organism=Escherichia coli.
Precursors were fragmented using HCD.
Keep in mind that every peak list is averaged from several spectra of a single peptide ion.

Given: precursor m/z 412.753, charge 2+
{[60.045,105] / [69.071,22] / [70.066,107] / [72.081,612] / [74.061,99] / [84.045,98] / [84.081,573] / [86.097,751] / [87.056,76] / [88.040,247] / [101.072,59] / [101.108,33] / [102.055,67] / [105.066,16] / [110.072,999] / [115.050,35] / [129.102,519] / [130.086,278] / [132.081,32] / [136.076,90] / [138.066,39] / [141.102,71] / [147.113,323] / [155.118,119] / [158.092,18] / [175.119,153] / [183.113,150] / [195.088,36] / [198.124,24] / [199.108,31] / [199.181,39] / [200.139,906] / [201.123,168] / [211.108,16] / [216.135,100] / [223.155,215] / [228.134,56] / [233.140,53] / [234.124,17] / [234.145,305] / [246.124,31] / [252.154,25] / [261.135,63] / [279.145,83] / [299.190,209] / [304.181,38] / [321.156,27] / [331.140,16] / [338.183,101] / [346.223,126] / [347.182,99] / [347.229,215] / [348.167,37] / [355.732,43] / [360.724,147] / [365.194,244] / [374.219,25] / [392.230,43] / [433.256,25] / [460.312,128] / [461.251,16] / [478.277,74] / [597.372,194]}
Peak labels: y1 +K = 147.113, y2 +S = 234.145, y3 +I = 347.229, y4 +I = 460.312, y5 +H = 597.372, y5²⁺ = 299.190, y6²⁺ +I = 355.732, b2 +NI = 228.134, b3 +H = 365.194, b4 +I = 478.277, y1-H2O = 129.102, y1-NH3 = 130.086, y2-H2O = 216.135, b2-NH3 = 211.108, b3-H2O = 347.182, b3-NH3 = 348.167, b4-NH3 = 461.251, a1 = 87.056, a2 = 200.139, internal IS-H2O = 183.113, internal IS = 201.123, immonium S = 60.045, immonium K-NH3 = 84.081, immonium L/I = 86.097, immonium K = 101.108, immonium H = 110.072
Proposed peptides:
* NIHIISK	99%
Chemical formula: C37H65N11O10
Share of listed intensity explained: 68%
Protein: Pyruvate kinase I (pykF, P0AD61)
Taxon: Escherichia coli
Residues the ladder does not order: none